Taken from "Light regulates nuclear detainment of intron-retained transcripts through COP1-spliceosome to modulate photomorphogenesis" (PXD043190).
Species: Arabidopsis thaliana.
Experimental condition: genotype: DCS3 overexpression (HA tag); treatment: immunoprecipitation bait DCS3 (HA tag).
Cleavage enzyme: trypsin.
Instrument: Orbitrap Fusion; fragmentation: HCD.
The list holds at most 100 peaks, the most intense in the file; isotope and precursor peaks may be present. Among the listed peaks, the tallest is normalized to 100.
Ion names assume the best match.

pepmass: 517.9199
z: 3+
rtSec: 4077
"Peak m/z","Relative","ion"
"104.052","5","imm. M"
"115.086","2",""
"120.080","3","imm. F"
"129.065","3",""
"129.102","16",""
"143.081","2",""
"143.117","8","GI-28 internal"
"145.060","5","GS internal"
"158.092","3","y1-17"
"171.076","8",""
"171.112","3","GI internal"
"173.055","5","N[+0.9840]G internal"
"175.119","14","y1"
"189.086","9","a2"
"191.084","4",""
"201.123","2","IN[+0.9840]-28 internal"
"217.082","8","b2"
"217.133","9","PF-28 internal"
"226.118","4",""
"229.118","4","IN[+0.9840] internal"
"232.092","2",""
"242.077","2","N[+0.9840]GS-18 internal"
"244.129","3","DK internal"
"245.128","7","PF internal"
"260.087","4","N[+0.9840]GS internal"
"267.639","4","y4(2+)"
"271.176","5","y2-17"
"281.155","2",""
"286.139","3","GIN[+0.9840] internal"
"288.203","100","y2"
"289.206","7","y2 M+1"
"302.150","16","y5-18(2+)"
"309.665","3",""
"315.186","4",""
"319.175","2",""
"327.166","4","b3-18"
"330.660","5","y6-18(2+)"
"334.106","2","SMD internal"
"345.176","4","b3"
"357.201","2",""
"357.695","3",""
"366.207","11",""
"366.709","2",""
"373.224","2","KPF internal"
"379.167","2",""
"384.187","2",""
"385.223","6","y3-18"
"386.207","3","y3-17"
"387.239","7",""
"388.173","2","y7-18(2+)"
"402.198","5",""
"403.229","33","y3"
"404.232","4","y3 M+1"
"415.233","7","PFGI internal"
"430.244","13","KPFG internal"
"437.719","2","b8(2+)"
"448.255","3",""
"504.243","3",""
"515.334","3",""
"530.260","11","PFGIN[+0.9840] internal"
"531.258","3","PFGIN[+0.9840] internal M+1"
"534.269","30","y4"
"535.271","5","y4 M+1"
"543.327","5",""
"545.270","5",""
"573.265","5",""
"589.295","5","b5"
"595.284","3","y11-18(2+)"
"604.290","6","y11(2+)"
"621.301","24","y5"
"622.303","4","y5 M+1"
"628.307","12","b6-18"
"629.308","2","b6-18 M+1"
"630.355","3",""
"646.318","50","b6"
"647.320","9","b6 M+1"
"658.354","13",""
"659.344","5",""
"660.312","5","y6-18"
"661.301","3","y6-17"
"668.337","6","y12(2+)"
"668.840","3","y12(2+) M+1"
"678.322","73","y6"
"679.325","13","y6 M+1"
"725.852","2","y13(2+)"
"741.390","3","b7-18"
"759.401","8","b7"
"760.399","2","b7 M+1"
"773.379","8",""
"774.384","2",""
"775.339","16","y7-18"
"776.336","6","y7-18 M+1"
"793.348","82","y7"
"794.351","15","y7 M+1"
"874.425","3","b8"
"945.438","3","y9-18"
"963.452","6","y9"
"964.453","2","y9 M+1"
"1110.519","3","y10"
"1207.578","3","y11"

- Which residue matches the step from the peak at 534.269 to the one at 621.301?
  The gap is 87.032, which matches serine (S), residue mass 87.032.

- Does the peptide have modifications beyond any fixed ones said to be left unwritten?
  Yes, the peptide has deamidation on N8.

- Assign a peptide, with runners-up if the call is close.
  TDKPFGIN[+0.9840]GSMDLR
Probability: 99%

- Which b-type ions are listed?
  b2, b3, b5, b6, b7 and b8.

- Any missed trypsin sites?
  The peptide contains none.

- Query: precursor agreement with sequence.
  Theoretical m/z 517.9206; mass error -1.3 ppm.